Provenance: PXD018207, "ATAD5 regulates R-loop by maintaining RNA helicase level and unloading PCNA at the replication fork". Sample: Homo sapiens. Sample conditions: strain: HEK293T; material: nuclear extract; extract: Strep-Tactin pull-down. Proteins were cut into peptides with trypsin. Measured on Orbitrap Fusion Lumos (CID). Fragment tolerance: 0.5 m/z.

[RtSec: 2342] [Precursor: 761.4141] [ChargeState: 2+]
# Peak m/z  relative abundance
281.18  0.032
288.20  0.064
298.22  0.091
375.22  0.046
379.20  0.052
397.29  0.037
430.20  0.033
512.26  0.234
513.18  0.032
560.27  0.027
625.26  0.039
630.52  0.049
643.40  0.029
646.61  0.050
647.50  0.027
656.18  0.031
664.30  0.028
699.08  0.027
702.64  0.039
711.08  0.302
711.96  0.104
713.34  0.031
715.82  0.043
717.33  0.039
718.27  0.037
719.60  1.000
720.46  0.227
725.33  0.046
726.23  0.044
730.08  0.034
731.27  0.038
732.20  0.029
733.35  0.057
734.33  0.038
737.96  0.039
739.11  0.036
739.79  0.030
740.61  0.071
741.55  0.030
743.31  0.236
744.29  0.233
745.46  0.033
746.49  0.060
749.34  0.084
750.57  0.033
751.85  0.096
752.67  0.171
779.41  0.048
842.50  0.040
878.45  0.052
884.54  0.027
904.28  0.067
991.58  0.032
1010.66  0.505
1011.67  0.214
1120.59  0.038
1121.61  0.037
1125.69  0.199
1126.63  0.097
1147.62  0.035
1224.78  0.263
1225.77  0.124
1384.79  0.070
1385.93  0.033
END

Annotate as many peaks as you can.
375.22 is y3+ +ISR, 630.52 is y6+ +AAI, 743.31 is y7+ +I, 842.50 is y8+ +V, 1010.66 is y10+ +PA, 1125.69 is y11+ +D, 1224.78 is y12+ +V, 1384.79 is y13+ +C[+57.0215], 298.22 is b2+ +HC[+57.0215], 397.29 is b3+ +V, 512.26 is b4+ +D, 779.41 is b7+ +PAV, 1147.62 is b11+, 379.20 is b3-H2O+, 752.67 is parent-H2O++, 513.18 is b4+ iso1, 1011.67 is y10+ iso1, 1126.63 is y11+ iso1, 1225.77 is y12+ iso1, 1385.93 is y13+ iso1

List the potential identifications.
HC[+57.0215]VDPAVIAAIISR
Conf.: 99%

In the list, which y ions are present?
y3, y6, y7, y8, y10, y11, y12 and y13.

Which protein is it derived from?
Lysozyme g-like protein 2 (LYG2, Q86SG7), residues 91 to 104.

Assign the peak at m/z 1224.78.
Identity of m/z 1224.78: y12+ - the last 12 residues (VDPAVIAAIISR), charge 1+.